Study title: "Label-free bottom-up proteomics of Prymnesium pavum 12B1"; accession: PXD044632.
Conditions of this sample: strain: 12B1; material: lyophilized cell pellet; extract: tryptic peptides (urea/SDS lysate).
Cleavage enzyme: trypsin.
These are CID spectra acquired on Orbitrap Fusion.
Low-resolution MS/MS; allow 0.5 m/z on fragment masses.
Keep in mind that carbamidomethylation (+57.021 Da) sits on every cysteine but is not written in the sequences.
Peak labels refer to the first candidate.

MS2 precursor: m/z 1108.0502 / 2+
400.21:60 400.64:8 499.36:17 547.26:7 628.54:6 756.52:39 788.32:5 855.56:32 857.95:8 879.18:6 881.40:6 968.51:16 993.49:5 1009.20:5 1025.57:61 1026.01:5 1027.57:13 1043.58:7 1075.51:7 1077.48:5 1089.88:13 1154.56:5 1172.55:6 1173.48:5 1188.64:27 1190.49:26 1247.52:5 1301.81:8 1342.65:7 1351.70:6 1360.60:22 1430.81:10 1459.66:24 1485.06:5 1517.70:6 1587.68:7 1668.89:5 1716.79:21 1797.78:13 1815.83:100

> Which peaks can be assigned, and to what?
y3 +PQR at 400.21, y4 +V at 499.36, y6 +QE at 756.52, y7 +V at 855.56, y8 +L at 968.51, y9 +G at 1025.57, y10 +Y at 1188.64, y11 +L at 1301.81, y12 +E at 1430.81, y13 +S at 1517.70, b9 at 1027.57, b10 +Y at 1190.49, b11 +G at 1247.52, b12 +L at 1360.60, b13 +V at 1459.66, b14 +Q at 1587.68, b15 +E at 1716.79, b16 +V at 1815.83, b10-H2O at 1172.55, b12-H2O at 1342.65, b16-H2O at 1797.78

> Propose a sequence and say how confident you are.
{"FYQASTSELYGLVQEVPQR": "99%"}

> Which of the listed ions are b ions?
b9, b10, b11, b12, b13, b14, b15 and b16.